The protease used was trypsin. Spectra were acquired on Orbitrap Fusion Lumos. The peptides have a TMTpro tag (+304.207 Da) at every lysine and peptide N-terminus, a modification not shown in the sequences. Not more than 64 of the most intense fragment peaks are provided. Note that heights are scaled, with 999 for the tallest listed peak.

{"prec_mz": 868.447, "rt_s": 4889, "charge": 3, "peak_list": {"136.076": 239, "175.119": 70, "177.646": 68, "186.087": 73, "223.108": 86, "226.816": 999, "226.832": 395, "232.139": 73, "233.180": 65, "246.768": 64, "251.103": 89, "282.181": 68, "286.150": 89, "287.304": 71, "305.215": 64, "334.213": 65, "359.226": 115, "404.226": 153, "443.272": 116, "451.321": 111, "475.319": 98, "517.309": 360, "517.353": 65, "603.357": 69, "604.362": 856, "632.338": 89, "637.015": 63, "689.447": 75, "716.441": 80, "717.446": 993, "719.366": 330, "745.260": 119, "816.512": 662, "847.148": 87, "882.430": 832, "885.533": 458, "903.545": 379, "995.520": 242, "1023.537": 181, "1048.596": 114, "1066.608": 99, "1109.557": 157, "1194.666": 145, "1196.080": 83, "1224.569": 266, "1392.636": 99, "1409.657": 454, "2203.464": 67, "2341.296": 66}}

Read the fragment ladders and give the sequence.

Converting the precursor at m/z 868.447 (3+) to neutral mass gives 2602.319 Da.

The y-ion series, read from the C-terminus, with a start of 19.018 (water plus a proton):
y1 175.119: +156.101 = R
y2 232.139: +57.020 = G
y4 404.226: +172.087 = possibly A + T (order not shown)
y5 517.309: +113.083 = L/I
y6 632.338: +115.029 = D
y7 719.366: +87.028 = S
y8 882.430: +163.064 = Y
y9 995.520: +113.090 = L/I
y10 1109.557: +114.037 = N
y 1409.657: +300.100 = unidentified residues
From the final y ion to the full peptide (MH+): 1193.67 = unidentified residues

Beginning at a proton (1.007), read the b ions from the N-terminus:
b2 475.319: +474.312 = possibly A + V, or G + L/I, after taking off the terminal +304.21 (order not shown)
b3 604.362: +129.043 = E
b4 717.446: +113.084 = L/I
b5 816.512: +99.066 = V
b6 903.545: +87.033 = S
b7 1066.608: +163.063 = Y
b8 1194.666: +128.058 = Q

That gives [474.312 Da]ELVSYQ[300.100 Da]NLYSDL[172.087 Da]GR; these steps do not settle the rest. Any L could be I.

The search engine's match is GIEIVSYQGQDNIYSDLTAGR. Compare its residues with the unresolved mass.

474.312 = (tmtpro)-GI (calculated 474.313)
300.100 = GQD (calculated 300.107)
172.087 = TA (calculated 172.085)
Whole peptide: calculated 2602.320 Da, measured 2602.319.

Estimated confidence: 99%
Fragment ions:
  175.119 y1
  232.139 y2
  404.226 y4
  517.309 y5
  632.338 y6
  719.366 y7
  882.430 y8
  995.520 y9
  1109.557 y10
  1409.657 y13
  475.319 b2
  604.362 b3
  717.446 b4
  816.512 b5
  903.545 b6
  1066.608 b7
  1194.666 b8
  286.150 y3-NH3
  1392.636 y13-NH3
  885.533 b6-H2O
  1048.596 b7-H2O
  689.447 a4
  186.087 int. QG
  223.108 int. SY-CO
  251.103 int. SY
  136.076 Y immonium
  305.215 cleaved tag